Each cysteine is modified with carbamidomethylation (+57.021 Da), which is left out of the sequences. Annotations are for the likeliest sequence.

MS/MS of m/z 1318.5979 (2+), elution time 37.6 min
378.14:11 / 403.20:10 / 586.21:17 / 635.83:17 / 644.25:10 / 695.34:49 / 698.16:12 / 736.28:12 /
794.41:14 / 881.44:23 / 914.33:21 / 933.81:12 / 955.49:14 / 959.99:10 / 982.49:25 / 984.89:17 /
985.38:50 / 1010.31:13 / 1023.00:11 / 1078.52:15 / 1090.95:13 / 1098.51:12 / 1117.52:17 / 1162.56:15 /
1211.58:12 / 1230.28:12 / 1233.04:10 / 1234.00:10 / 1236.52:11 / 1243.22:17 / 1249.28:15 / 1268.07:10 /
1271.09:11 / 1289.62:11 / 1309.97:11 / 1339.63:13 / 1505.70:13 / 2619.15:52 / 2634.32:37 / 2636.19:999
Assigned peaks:
- y6, 695.34
- y7 +V, 794.41
- y8 +S, 881.44
- y9 +T, 982.49
- y12 +EEV, 1339.63
- b9, 914.33
- b10 +A, 985.38
- precursor, 2636.19
Possible sequences:
#1 GSSYSESSEAAQLEEVTSVFEANSK [0.90]
Mods: none
Molecular formula: C110H170N28O47
Error: +1.5 ppm
Share of listed intensity explained: 72%
Bond coverage: 7 of 24
From protein: Wings apart-like protein homolog (Wapl, Q65Z40)
Position in protein: 94-118
Protein's organism: Mus musculus
Measured neutral mass: 2635.181 Da
Order taken from the database: G1-E9, A11-L13, E14-V16, F20-K25

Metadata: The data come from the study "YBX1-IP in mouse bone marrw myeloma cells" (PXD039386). Species sampled: Mus musculus. Cell lysis, YBX1 immunoprecipitation, SDS-PAGE, in-gel reduction (DTT), alkylation (iodoacetamide) and trypsin digestion, peptide extraction with acetonitrile/formic acid; LC-MS/MS on Q Exactive HF. Sample details: material: bone marrow myeloma cells; treatment: immunoprecipitation with anti-YBX1 antibody; extract: YBX1 immunoprecipitate, in-gel trypsin digest. Protein cleavage by trypsin. Note that the data were acquired on Q Exactive HF with CID fragmentation.